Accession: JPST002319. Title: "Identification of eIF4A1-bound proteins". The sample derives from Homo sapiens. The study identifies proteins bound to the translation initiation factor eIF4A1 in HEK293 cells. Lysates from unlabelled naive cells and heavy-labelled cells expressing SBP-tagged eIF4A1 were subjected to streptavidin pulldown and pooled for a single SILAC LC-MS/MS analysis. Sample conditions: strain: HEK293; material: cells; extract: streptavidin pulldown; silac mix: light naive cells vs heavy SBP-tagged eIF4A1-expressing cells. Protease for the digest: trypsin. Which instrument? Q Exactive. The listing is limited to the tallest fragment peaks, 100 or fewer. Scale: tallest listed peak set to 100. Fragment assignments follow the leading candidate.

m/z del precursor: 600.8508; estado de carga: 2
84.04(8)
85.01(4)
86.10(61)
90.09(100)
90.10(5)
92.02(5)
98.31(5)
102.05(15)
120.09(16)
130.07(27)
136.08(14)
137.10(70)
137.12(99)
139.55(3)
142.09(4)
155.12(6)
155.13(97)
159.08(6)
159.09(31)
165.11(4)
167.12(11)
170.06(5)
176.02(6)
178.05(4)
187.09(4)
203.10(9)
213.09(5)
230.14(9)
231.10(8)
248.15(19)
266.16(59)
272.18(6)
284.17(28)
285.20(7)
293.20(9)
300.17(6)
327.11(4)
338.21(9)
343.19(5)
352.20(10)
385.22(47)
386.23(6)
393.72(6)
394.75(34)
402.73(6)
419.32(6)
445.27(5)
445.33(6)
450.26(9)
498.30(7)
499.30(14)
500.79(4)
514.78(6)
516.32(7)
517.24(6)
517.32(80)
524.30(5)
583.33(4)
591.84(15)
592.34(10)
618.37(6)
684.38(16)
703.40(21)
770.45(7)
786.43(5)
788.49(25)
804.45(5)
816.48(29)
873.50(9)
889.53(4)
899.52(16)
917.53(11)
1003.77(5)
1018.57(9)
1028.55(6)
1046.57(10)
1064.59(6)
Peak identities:
155.13  y1+ +K[+8.0142]
284.17  y2+ +E
385.22  y3+ +T
498.30  y4+ +L
684.38  y5+ +W
517.32  b4+
703.40  b5+ +W
352.20  b5++
816.48  b6+ +L
917.53  b7+ +T
1046.57  b8+ +E
137.12  y1-H2O+
266.16  y2-H2O+
899.52  b7-H2O+
450.26  b7-H2O++
1028.55  b8-H2O+
514.78  b8-H2O++
788.49  a6+
889.53  a7+
591.84  parent-H2O++
592.34  parent-NH3++
203.10  int. TE-CO
213.09  int. TE-H2O
231.10  int. TE
272.18  int. WL-CO
300.17  int. WL
84.04  imm E-H2O
86.10  imm L/I
102.05  imm E
159.09  imm W
First choice: R[+10.0083]K[+8.0142]VDWLTEK[+8.0142], 99%
Chemical formula: C35[13C]18H87N7[15N]8O15
Calculated mass: 1199.6873 Da
Precursor mass error: -0.2 ppm
Matched intensity: 59%
Stretches of unproven order: R1-D4